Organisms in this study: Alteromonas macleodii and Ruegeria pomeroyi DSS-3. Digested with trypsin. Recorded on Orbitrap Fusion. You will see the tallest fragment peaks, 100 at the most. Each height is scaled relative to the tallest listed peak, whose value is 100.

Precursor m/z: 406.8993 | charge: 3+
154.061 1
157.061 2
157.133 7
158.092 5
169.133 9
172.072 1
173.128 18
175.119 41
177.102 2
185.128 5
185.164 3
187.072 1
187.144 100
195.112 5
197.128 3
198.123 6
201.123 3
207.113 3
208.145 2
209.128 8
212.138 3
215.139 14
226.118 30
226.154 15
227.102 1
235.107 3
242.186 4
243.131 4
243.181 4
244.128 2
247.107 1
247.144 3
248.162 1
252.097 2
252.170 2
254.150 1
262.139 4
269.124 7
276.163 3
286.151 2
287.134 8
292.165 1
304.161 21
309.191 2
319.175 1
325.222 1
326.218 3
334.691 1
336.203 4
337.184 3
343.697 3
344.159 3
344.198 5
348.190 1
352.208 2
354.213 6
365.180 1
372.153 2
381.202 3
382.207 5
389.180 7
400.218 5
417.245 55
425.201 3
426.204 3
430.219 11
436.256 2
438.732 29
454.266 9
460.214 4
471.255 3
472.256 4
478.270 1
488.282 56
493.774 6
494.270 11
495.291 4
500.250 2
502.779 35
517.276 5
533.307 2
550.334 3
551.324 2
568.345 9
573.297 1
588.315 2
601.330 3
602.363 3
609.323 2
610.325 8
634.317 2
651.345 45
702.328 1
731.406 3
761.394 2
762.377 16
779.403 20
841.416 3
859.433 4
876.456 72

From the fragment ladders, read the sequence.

With m/z 406.8993 and charge 3+, the precursor has a neutral mass of 1217.676 Da.

y series, read from the C-terminus, starting from water plus a proton (19.018):
y1 175.119: +156.101 = R
y2 304.161: +129.042 = E
y3 417.245: +113.084 = L/I
y4 488.282: +71.037 = A
y5 651.345: +163.063 = Y
y6 779.403: +128.058 = Q
y7 876.456: +97.053 = P
Between the last y ion and the whole peptide (MH+): 342.23 = a gap, left open

The b series goes from the N-terminus, and its starting value is a proton (1.007):
b2 215.139: +214.132 = a gap that may be L/I + T (this step gives no order)
b? 568.345: +353.206 = a gap, left open
b? 731.406: +163.061 = Y

From b 215.139, y 876.456 and the neutral mass: 128.10 = K

What the steps support is <gap 214.132>KPQYALER; they leave the rest open. L is written for L/I.

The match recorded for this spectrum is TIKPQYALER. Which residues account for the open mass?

214.132 Da is TI, whose residues add up to 214.132.
The whole peptide comes to 1217.677 Da, against 1217.676 measured.

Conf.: confident, 99%
Identified fragments: 157.133 -> int(AL-CO); 158.092 -> y1-NH3; 175.119 -> y1; 185.128 -> int(AL); 187.144 -> a2; 197.128 -> b2-H2O; 198.123 -> int(PQ-CO); 207.113 -> int(YA-CO); 209.128 -> y3++; 215.139 -> b2; 226.118 -> int(PQ); 226.154 -> int(KP); 235.107 -> int(YA); 242.186 -> int(IK); 276.163 -> b5-NH3++; 286.151 -> y2-H2O; 287.134 -> y2-NH3; 304.161 -> y2; 325.222 -> b3-H2O; 348.190 -> int(YAL); 354.213 -> int(KPQ); 381.202 -> y6-H2O++; 389.180 -> int(PQY); 400.218 -> y3-NH3; 417.245 -> y3; 430.219 -> y7-NH3++; 438.732 -> y7++; 471.255 -> y4-NH3; 488.282 -> y4; 493.774 -> y8-H2O++; 494.270 -> y8-NH3++; 502.779 -> y8++; 517.276 -> int(KPQY); 550.334 -> b5-H2O; 568.345 -> b5; 634.317 -> y5-NH3; 651.345 -> y5; 731.406 -> b6; 761.394 -> y6-H2O; 762.377 -> y6-NH3; 779.403 -> y6; 859.433 -> y7-NH3; 876.456 -> y7